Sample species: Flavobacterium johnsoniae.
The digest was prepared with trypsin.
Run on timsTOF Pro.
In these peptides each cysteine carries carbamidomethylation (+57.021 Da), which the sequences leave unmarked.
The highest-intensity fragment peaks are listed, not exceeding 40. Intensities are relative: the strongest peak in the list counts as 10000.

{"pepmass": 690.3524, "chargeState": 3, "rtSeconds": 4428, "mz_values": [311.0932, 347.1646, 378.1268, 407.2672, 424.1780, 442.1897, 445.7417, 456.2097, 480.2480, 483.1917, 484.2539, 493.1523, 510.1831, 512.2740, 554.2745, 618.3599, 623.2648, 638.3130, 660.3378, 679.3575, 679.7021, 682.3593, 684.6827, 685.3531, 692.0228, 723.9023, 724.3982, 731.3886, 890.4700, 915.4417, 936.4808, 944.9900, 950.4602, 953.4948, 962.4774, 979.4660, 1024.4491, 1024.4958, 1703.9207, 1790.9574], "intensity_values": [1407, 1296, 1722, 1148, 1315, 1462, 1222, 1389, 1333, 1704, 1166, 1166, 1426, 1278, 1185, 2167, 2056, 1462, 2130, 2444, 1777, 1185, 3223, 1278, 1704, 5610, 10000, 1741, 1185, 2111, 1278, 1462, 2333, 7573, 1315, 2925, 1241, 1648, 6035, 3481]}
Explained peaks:
407.2672	y3
723.9023	y13++
1703.9207	y16
1790.9574	y17
953.4948	y18++
510.1831	b5
623.2648	b6
944.9900	y18-NH3++
493.1523	b5-NH3
684.6827	precursor-NH3+++
456.2097	int(PDVSG)
Possible peptides: {"YN[Deamidated]SGSIPDVSGLDKVEFLK": "moderate"}
Observed mass: 2068.035 Da